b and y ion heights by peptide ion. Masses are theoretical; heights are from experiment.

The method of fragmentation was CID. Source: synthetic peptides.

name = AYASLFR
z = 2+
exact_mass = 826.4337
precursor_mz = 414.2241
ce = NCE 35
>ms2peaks
- 175.119;1 <y1>
- 235.108;39 <b2>
- 306.145;13 <b3>
- 322.187;8 <y2>
- 378.706;3 <y6^2>
- 393.177;3 <b4>
- 435.271;6 <y3>
- 506.261;4 <b5>
- 522.303;28 <y4>
- 593.341;100 <y5>
- 653.329;1 <b6>
//

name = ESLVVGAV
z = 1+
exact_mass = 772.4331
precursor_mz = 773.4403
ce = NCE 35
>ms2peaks
- 330.166;3 <b3>
- 345.213;14 <y4>
- 429.234;16 <b4>
- 444.282;6 <y5>
- 528.303;37 <b5>
- 557.366;20 <y6>
- 585.324;12 <b6>
- 656.361;100 <b7>
//

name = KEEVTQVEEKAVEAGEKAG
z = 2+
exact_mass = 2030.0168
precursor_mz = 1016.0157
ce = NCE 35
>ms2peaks
- 387.187;5 <b3>
- 404.214;2 <y4>
- 461.235;6 <y5>
- 486.256;7 <b4>
- 532.273;13 <y6>
- 587.304;7 <b5>
- 600.809;2 <b10^2>
- 609.304;1 <y12^2>
- 636.328;2 <b11^2>
- 658.838;3 <y13^2>
- 661.315;17 <y7>
- 685.862;8 <b12^2>
- 715.362;10 <b6>
- 722.868;2 <y14^2>
- 750.383;3 <b13^2>
- 760.384;11 <y8>
- 773.391;7 <y15^2>
- 785.902;6 <b14^2>
- 814.430;27 <b7>
- 822.926;5 <y16^2>
- 831.421;24 <y9>
- 878.934;26 <b16^2>
- 887.447;20 <y17^2>
- 943.473;95 <b8>
- 951.968;45 <y18^2>
- 959.516;32 <y10>
- 978.500;100 <b18^2>
- 1072.516;24 <b9>
- 1088.558;20 <y11>
- 1200.611;21 <b10>
- 1217.601;32 <y12>
- 1271.648;15 <b11>
- 1316.669;24 <y13>
- 1370.716;34 <b12>
- 1444.728;8 <y14>
- 1499.759;30 <b13>
- 1545.776;18 <y15>
- 1570.796;20 <b14>
- 1627.817;8 <b15>
- 1644.844;6 <y16>
- 1756.860;12 <b16>
- 1773.886;1 <y17>
//

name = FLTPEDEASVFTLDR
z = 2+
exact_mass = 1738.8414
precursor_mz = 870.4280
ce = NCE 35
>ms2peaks
- 261.160;3 <b2>
- 290.146;1 <y2>
- 362.207;9 <b3>
- 403.230;2 <y3>
- 504.278;8 <y4>
- 651.346;22 <y5>
- 689.828;100 <y12^2>
- 703.330;2 <b6>
- 740.352;65 <y13^2>
- 750.414;6 <y6>
- 796.894;1 <y14^2>
- 832.372;3 <b7>
- 837.446;14 <y7>
- 903.409;3 <b8>
- 908.484;10 <y8>
- 990.441;1 <b9>
- 1037.526;7 <y9>
- 1089.510;4 <b10>
- 1152.553;7 <y10>
- 1236.578;2 <b11>
- 1281.596;3 <y11>
- 1378.649;45 <y12>
- 1479.696;7 <y13>
//

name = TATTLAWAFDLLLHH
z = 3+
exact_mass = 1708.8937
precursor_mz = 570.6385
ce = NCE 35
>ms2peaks
- 173.092;3 <b2>
- 406.220;2 <y3>
- 447.745;2 <y7^2>
- 483.264;1 <y8^2>
- 519.304;2 <y4>
- 559.309;9 <b6>
- 576.303;2 <y9^2>
- 611.822;6 <y10^2>
- 668.364;9 <y11^2>
- 718.888;16 <y12^2>
- 747.415;2 <y6>
- 769.412;100 <y13^2>
- 804.930;3 <y14^2>
//

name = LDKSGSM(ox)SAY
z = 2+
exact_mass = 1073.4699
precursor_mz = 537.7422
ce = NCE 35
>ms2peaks
- 182.081;46 <y1>
- 229.118;12 <b2>
- 253.118;14 <y2>
- 340.150;14 <y3>
- 357.213;12 <b3>
- 368.171;5 <b7^2>
- 411.687;7 <b8^2>
- 423.687;5 <y8^2>
- 444.245;23 <b4>
- 447.205;100 <b9^2>
- 487.186;9 <y4>
- 501.267;29 <b5>
- 574.218;7 <y5>
- 588.299;9 <b6>
- 631.239;7 <y6>
- 718.271;25 <y7>
- 735.334;27 <b7>
- 822.366;14 <b8>
- 846.366;36 <y8>
- 893.403;84 <b9>
- 961.393;9 <y9>
//

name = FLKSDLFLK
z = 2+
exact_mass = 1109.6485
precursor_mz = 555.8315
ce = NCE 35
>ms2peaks
- 260.197;11 <y2>
- 261.160;15 <b2>
- 318.192;1 <y5^2>
- 389.255;3 <b3>
- 407.265;6 <y3>
- 425.755;89 <y7^2>
- 476.287;6 <b4>
- 482.297;33 <y8^2>
- 520.349;40 <y4>
- 591.314;26 <b5>
- 635.376;12 <y5>
- 704.398;19 <b6>
- 722.408;98 <y6>
- 850.503;100 <y7>
- 851.466;54 <b7>
- 963.587;7 <y8>
- 964.550;25 <b8>
//

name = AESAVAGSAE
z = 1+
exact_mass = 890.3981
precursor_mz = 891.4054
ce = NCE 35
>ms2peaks
- 359.156;2 <b4>
- 434.188;27 <y5>
- 458.225;9 <b5>
- 529.262;26 <b6>
- 533.257;13 <y6>
- 586.283;18 <b7>
- 604.294;3 <y7>
- 673.315;61 <b8>
- 691.326;14 <y8>
- 744.352;100 <b9>
- 820.368;2 <y9>
//

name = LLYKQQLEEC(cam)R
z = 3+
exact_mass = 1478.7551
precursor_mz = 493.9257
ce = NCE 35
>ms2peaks
- 227.175;8 <b2>
- 387.729;1 <b6^2>
- 444.271;4 <b7^2>
- 464.192;3 <y3>
- 545.769;3 <y8^2>
- 593.235;7 <y4>
- 627.301;100 <y9^2>
- 683.843;7 <y10^2>
- 706.319;1 <y5>
- 774.451;2 <b6>
//

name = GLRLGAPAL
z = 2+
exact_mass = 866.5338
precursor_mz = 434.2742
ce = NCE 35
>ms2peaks
- 132.102;6 <y1>
- 171.113;1 <b2>
- 203.139;2 <y2>
- 300.192;79 <y3>
- 327.214;6 <b3>
- 333.208;25 <b7^2>
- 368.727;89 <b8^2>
- 371.229;7 <y4>
- 440.298;3 <b4>
- 497.319;8 <b5>
- 541.334;4 <y6>
- 568.357;100 <b6>
- 665.409;1 <b7>
- 697.436;4 <y7>
- 736.446;44 <b8>
//

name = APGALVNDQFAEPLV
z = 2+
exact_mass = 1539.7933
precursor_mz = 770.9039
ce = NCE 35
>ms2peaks
- 328.223;38 <y3>
- 457.266;6 <y4>
- 509.308;5 <b6>
- 528.303;3 <y5>
- 623.351;1 <b7>
- 675.371;3 <y6>
- 738.378;1 <b8>
- 866.437;3 <b9>
- 1013.505;6 <b10>
- 1032.500;3 <y9>
- 1084.542;14 <b11>
- 1213.585;100 <b12>
//